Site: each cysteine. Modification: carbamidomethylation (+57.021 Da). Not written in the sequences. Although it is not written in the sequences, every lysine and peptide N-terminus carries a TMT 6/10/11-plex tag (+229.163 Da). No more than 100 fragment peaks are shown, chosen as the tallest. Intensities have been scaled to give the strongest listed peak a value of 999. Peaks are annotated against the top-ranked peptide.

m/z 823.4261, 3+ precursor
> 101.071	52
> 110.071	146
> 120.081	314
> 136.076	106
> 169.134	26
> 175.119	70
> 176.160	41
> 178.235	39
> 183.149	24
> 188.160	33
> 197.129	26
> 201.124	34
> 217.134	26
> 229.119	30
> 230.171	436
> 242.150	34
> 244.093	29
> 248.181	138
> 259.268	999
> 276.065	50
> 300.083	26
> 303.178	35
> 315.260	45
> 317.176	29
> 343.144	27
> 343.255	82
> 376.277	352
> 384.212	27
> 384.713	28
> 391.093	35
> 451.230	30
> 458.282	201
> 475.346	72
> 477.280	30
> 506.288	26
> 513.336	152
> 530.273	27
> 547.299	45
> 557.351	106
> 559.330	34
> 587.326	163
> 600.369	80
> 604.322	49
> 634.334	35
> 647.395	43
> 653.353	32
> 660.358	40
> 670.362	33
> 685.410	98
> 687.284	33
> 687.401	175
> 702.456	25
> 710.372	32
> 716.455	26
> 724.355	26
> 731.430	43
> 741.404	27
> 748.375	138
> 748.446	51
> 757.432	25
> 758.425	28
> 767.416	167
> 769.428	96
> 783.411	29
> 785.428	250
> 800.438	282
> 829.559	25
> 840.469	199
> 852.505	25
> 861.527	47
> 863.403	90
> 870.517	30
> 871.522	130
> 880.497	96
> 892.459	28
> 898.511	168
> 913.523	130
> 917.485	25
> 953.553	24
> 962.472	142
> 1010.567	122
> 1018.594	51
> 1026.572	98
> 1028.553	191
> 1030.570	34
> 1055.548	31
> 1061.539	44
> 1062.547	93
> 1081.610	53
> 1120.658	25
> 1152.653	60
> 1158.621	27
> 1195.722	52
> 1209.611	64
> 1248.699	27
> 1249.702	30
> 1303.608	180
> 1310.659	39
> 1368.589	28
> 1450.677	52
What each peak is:
376.28 y1
513.34 y2
600.37 y3
687.40 y4
871.52 y6
1018.59 y7
343.26 b1
458.28 b2
557.35 b3
685.41 b4
800.44 b5
913.52 b6
1028.55 b7
1303.61 b9
1450.68 b10
783.41 b5-NH3
315.26 a1
391.09 internal DCD
101.07 immonium Q
110.07 immonium H
120.08 immonium F
230.17 cleaved tag
Possible sequences:
1. IDVQDLDCDFFALSSHK [high]
Mods: only the fixed ones
Error: +4.3 ppm
Bonds covered: 14 of 16
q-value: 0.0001
From protein: Cysteine desulfurase SufS (sufS, O32164)
Location: 208-224
Taxon: Bacillus subtilis

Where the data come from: The sample is from Bacillus subtilis PY79. The study asks how metabolic differentiation during sporulation, which depends on the mdfA (yjbA) gene, affects the proteome of mature Bacillus subtilis spores. Wild-type and mdfA deletion spores were labelled with two TMT10plex tags (129C and 130N), combined, and split into eight high-pH reversed-phase fractions. Conditions of this sample: strain: PY79; material: mature spores; extract: high pH reversed-phase peptide fraction; fraction: 5. Digestion was done with trypsin. The spectra were recorded on Orbitrap Fusion.